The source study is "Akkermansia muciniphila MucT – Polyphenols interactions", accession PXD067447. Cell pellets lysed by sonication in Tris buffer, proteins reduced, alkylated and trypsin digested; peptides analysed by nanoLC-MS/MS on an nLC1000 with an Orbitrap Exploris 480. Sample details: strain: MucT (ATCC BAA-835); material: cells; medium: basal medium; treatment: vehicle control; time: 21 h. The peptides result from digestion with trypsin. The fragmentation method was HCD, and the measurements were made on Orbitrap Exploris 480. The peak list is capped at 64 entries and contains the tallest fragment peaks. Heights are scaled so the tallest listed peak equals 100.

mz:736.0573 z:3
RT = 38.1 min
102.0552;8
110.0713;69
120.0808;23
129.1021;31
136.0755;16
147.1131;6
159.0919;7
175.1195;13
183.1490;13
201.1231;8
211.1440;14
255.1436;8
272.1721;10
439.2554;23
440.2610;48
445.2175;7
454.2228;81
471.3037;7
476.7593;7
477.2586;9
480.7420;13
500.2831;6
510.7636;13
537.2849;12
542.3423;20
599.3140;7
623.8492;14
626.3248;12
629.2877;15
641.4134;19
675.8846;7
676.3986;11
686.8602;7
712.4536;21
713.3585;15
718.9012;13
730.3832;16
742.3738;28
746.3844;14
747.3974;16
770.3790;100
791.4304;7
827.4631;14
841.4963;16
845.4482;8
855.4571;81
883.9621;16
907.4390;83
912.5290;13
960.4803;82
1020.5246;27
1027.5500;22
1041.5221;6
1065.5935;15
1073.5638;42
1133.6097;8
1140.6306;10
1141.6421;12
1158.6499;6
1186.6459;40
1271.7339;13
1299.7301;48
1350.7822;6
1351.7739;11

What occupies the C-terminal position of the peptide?
It is arginine (R).

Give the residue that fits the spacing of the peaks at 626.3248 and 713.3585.
The gap is 87.0337, which matches serine (S), residue mass 87.0320.

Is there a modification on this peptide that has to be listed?
No, none to report.

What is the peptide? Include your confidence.
RLEEAFVDILIHGSGEPAPR, confident

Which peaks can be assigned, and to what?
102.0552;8 immonium E
110.0713;69 immonium H
120.0808;23 immonium F
129.1021;31 n/a
136.0755;16 n/a
147.1131;6 n/a
159.0919;7 n/a
175.1195;13 y1
183.1490;13 n/a
201.1231;8 n/a
211.1440;14 n/a
255.1436;8 y2-17
272.1721;10 y2
439.2554;23 n/a
440.2610;48 y4
445.2175;7 y9-18^2+
454.2228;81 y9^2+
471.3037;7 n/a
476.7593;7 n/a
477.2586;9 n/a
480.7420;13 b8^2+
500.2831;6 n/a
510.7636;13 y10^2+
537.2849;12 b9^2+
542.3423;20 n/a
599.3140;7 b5
623.8492;14 y12^2+
626.3248;12 y6
629.2877;15 n/a
641.4134;19 n/a
675.8846;7 n/a
676.3986;11 n/a
686.8602;7 n/a
712.4536;21 n/a
713.3585;15 y7
718.9012;13 b12^2+
730.3832;16 p-17^3+
742.3738;28 n/a
746.3844;14 b6
747.3974;16 n/a
770.3790;100 y8
791.4304;7 n/a
827.4631;14 n/a
841.4963;16 n/a
845.4482;8 b7
855.4571;81 n/a
883.9621;16 b16^2+
907.4390;83 y9
912.5290;13 n/a
960.4803;82 b8
1020.5246;27 y10
1027.5500;22 n/a
1041.5221;6 n/a
1065.5935;15 n/a
1073.5638;42 b9
1133.6097;8 y11
1140.6306;10 n/a
1141.6421;12 n/a
1158.6499;6 a10
1186.6459;40 b10
1271.7339;13 a11
1299.7301;48 b11
1350.7822;6 n/a
1351.7739;11 n/a

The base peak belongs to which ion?
Peak at m/z 770.3790, assigned y8: the last 8 residues (GSGEPAPR), charge 1+.

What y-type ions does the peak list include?
y1, y2, y4, y6, y7, y8, y9, y10, y11 and y12.